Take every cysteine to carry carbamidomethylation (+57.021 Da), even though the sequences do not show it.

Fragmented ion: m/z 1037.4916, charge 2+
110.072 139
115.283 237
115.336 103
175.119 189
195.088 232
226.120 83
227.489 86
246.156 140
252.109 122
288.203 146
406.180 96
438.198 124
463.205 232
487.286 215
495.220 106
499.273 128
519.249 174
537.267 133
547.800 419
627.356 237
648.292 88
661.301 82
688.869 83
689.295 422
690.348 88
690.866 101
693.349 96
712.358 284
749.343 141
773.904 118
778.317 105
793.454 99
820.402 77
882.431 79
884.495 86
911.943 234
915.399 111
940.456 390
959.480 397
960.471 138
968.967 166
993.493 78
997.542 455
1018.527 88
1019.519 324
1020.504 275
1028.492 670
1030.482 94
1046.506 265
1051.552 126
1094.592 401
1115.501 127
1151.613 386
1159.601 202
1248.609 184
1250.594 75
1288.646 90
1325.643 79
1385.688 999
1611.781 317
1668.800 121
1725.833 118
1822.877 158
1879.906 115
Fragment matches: 110.072 -> imm. H | 175.119 -> y1 | 195.088 -> b2 | 246.156 -> y2 | 252.109 -> b3 | 406.180 -> b5 | 438.198 -> int(PGGPE) | 463.205 -> b6 | 519.249 -> y5 | 648.292 -> y6 | 661.301 -> a8 | 689.295 -> b8 | 693.349 -> y13 2+ | 749.343 -> y7 | 911.943 -> y18 2+ | 915.399 -> b10 | 940.456 -> y19 2+ | 959.480 -> y9 | 968.967 -> y20 2+ | 1028.492 -> b11 | 1046.506 -> y10 | 1115.501 -> b12 | 1159.601 -> y11 | 1288.646 -> y12 | 1325.643 -> b14 | 1385.688 -> y13 | 1611.781 -> y15 | 1668.800 -> y16 | 1725.833 -> y17 | 1822.877 -> y18 | 1879.906 -> y19
Assignment: HGGPGGPEPELSPITEGSEAR [near certain, 99%]
Chemical formula: C87H136N26O33; Theoretical neutral mass: 2072.9763 Da; Error: -3.7 ppm; Matched intensity: 55%; Cleavages seen: 16 of 20; Measured neutral mass: 2072.969 Da; Stretches of unproven order: P7-E8, P13-I14, G17-E19

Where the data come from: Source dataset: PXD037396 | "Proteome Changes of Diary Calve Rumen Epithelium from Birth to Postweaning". Organism(s): Bos taurus. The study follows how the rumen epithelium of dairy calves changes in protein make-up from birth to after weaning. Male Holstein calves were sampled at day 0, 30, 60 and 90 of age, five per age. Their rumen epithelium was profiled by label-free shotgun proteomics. Conditions of this sample: strain: Holstein; material: rumen epithelium. Peptides were generated by digestion with trypsin. Setup: Q Exactive HF, HCD.